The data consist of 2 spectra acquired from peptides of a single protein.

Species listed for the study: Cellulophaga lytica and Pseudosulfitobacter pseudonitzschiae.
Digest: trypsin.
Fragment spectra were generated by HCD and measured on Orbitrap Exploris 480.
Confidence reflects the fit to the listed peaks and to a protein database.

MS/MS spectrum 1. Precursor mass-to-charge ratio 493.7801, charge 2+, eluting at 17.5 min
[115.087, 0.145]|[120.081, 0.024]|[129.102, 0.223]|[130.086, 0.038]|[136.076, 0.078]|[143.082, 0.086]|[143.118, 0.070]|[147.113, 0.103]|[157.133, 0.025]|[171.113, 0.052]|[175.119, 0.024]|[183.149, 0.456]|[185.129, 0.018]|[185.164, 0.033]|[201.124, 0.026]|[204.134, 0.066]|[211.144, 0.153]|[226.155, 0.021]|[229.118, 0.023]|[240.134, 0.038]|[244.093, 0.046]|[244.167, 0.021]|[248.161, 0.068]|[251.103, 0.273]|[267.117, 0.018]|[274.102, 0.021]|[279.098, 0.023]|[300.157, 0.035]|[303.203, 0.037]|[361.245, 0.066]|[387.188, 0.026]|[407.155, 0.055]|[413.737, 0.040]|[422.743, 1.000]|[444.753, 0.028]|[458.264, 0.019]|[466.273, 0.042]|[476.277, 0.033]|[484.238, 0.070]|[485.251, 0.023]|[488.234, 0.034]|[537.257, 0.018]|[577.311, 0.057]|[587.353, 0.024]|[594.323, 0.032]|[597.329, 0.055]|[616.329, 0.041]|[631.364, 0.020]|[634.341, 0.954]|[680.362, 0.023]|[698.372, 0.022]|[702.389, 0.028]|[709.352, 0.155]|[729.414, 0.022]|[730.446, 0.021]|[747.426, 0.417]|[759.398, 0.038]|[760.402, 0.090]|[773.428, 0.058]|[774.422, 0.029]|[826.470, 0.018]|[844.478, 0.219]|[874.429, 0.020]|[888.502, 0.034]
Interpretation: AAPIGTDLTK
Assignment confidence: 0.99
Explained peaks: 147.113 is y(1) | 248.161 is y(2) | 361.245 is y(3) | 634.341 is y(6) | 747.426 is y(7) | 844.478 is y(8) | 422.743 is y(8)^2+ | 458.264 is y(9)^2+ | 143.082 is b(2) | 240.134 is b(3) | 129.102 is y(1)-H2O | 130.086 is y(1)-NH3 | 616.329 is y(6)-H2O | 729.414 is y(7)-H2O | 826.470 is y(8)-H2O | 413.737 is y(8)-H2O^2+ | 115.087 is a(2) | 143.118 is int IG-CO | 171.113 is int IG | 183.149 is int PI-CO | 201.124 is int DL-CO | 211.144 is int PI | 229.118 is int DL | 274.102 is int GTD | 387.188 is int IGTD | 484.238 is int PIGTD | 597.329 is int PIGTDL

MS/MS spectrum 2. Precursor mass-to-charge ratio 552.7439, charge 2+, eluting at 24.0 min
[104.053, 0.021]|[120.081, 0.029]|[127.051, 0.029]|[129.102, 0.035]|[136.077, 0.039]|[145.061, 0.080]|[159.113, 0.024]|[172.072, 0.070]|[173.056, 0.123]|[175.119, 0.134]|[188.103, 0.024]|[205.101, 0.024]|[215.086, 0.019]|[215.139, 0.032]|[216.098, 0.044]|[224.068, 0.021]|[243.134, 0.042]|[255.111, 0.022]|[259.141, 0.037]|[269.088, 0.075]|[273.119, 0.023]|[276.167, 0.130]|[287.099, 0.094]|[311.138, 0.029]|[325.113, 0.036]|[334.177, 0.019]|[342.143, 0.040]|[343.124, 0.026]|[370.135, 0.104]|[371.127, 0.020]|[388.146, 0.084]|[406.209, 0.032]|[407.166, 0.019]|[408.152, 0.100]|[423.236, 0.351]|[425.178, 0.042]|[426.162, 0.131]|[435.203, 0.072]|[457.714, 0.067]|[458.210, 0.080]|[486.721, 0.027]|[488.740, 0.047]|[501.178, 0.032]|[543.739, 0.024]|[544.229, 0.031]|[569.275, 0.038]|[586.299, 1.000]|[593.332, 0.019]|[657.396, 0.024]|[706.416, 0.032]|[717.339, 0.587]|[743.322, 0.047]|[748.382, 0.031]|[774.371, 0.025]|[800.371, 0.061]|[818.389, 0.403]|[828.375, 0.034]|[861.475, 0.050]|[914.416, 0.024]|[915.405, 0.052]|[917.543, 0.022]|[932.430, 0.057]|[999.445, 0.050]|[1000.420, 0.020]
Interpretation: DGNTMYFTR
Assignment confidence: 0.99
Explained peaks: 175.119 is y(1) | 276.167 is y(2) | 423.236 is y(3) | 586.299 is y(4) | 717.339 is y(5) | 818.389 is y(6) | 932.430 is y(7) | 173.056 is b(2) | 287.099 is b(3) | 388.146 is b(4) | 259.141 is y(2)-NH3 | 406.209 is y(3)-NH3 | 569.275 is y(4)-NH3 | 800.371 is y(6)-H2O | 914.416 is y(7)-H2O | 915.405 is y(7)-NH3 | 457.714 is y(7)-H2O^2+ | 458.210 is y(7)-NH3^2+ | 486.721 is y(8)-NH3^2+ | 269.088 is b(3)-H2O | 370.135 is b(4)-H2O | 501.178 is b(5)-H2O | 145.061 is a(2) | 543.739 is precursor-H2O^2+ | 544.229 is precursor-NH3^2+ | 172.072 is int GN | 188.103 is int NT-CO | 216.098 is int NT | 255.111 is int GNT-H2O | 273.119 is int GNT | 311.138 is int YF | 104.053 is imm(M) | 120.081 is imm(F) | 136.077 is imm(Y)

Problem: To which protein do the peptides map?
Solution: OmpA/MotB domain protein (Celly_0087, F0RFW2, Cellulophaga lytica).

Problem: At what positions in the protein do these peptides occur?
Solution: DGNTMYFTR (230-238), AAPIGTDLTK (521-530).

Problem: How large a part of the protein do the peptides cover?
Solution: Residues covered: 19; residues in the protein: 647; coverage: 3%.